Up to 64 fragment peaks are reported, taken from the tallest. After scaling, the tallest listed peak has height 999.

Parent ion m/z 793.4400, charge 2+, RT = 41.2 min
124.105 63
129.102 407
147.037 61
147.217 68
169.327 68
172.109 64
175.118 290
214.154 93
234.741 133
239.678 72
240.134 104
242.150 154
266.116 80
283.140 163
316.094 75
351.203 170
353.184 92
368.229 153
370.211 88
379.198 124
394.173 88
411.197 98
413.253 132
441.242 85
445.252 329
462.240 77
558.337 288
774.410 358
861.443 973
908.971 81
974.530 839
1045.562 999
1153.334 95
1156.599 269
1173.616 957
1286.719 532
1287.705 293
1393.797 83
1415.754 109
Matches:
  [Carbamyl]-KQLQALSSELAQAR [99%]
Theoretical neutral mass: 1584.8584 Da | Mass error: +4.5 ppm | Matched intensity: 73% | Bonds covered: 10 of 13 | Protein's organism: Homo sapiens | Precursor neutral mass: 1584.865 Da
Peak identities: y10 = 1045.562 | y8 = 861.443 | y11 = 1173.616 | y9 = 974.530 | y12 = 1286.719 | y7 = 774.410 | y4 = 445.252 | y1 = 175.118 | y5 = 558.337 | y11-NH3 = 1156.599 | b2-NH3 = 283.140 | QL internal = 242.150 | b3 = 413.253 | y7-NH3²⁺ = 379.198 | QL-CO internal = 214.154 | QLQ internal = 370.211 | b8-H2O²⁺ = 441.242 | b1 = 172.109

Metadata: The origin of the sample is Homo sapiens. The sample: material: lung tissue; clinical group: lung squamous cell carcinoma tumor; method: label-free LC-MS/MS, Q Exactive, basic reversed-phase fractionation; fraction: bRPLC fraction 08. The sample was digested using trypsin. These are HCD spectra.